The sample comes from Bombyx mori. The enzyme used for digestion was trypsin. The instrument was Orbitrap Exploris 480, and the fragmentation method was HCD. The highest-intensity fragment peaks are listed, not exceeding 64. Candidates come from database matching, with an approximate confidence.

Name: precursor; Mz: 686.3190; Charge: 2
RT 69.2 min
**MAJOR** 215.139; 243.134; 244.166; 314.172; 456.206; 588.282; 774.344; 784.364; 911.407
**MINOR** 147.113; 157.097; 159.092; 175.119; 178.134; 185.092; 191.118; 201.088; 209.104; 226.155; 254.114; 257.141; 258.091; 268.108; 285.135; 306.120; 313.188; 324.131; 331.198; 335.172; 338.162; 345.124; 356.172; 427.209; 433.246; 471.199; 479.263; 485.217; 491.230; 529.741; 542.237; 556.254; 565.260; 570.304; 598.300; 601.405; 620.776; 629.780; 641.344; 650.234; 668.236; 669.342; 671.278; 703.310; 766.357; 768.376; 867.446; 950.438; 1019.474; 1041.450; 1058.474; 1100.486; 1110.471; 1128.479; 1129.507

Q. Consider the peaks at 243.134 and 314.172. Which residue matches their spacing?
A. It works out to 71.038, which fits alanine (A) (residue mass 71.037).

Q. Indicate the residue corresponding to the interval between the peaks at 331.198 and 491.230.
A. That is a gap of 160.032, so it matches cysteine (C) with carbamidomethylation (residue mass 160.031).

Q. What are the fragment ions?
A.
  147.11 y1 +K
  244.17 y2 +P
  331.20 y3 +S
  491.23 y4 +C[Carbamidomethyl]
  588.28 y5 +P
  703.31 y6 +D
  774.34 y7 +A
  911.41 y8 +H
  456.21 y8 2+
  1058.47 y9 +F
  529.74 y9 2+
  1129.51 y10 +A
  565.26 y10 2+
  629.78 y11 2+ +E
  243.13 b2 +LE
  314.17 b3 +A
  598.30 b5 +FH
  669.34 b6 +A
  335.17 b6 2+
  784.36 b7 +D
  1041.45 b9 +PC[Carbamidomethyl]
  1128.48 b10 +S
  226.16 y2-H2O
  313.19 y3-H2O
  556.25 y10-H2O 2+
  620.78 y11-H2O 2+
  766.36 b7-H2O
  1110.47 b10-H2O
  215.14 a2
  570.30 a5
  641.34 a6
  1100.49 a10
  157.10 int SP-CO
  185.09 int SP
  201.09 int EA
  209.10 int HA
  257.14 int FH-CO
  258.09 int PC[Carbamidomethyl]
  285.14 int FH
  324.13 int HAD
  345.12 int PC[Carbamidomethyl]S
  356.17 int AFH
  427.21 int AFHA
  471.20 int FHAD
  485.22 int EAFH

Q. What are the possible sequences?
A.
  LEAFHADPC[Carbamidomethyl]SPK [0.99]

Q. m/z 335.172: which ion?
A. It is b6 2+ at m/z 335.172: the first 6 residues (LEAFHA), charge 2+.

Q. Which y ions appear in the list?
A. y1, y2, y3, y4, y5, y6, y7, y8, y9, y10 and y11.

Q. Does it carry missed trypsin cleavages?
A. No.

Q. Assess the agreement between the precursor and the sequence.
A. That is an error of -4.0 ppm, since the calculated m/z is 686.3217.